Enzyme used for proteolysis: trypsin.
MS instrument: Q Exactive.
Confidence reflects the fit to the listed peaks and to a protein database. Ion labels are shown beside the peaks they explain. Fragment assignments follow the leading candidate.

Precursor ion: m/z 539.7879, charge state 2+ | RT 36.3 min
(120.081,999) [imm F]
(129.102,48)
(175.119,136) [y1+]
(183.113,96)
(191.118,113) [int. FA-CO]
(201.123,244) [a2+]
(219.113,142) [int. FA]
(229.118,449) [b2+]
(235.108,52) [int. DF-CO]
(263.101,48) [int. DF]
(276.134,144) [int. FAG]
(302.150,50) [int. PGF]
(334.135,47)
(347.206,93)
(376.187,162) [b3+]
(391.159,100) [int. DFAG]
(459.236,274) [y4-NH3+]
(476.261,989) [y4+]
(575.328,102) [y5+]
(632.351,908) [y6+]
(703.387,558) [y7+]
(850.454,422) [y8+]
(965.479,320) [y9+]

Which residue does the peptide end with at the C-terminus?
R, arginine.

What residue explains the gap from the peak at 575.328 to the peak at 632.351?
The two peaks differ by 57.023; this matches glycine (G), residue mass 57.021.

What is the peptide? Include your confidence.
IDFAGVPGFR
Match confidence: 99%

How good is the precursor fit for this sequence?
Theoretical m/z 539.7876; mass error +0.5 ppm.

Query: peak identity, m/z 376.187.
m/z 376.187: b3+, the first 3 residues (IDF), charge 1+.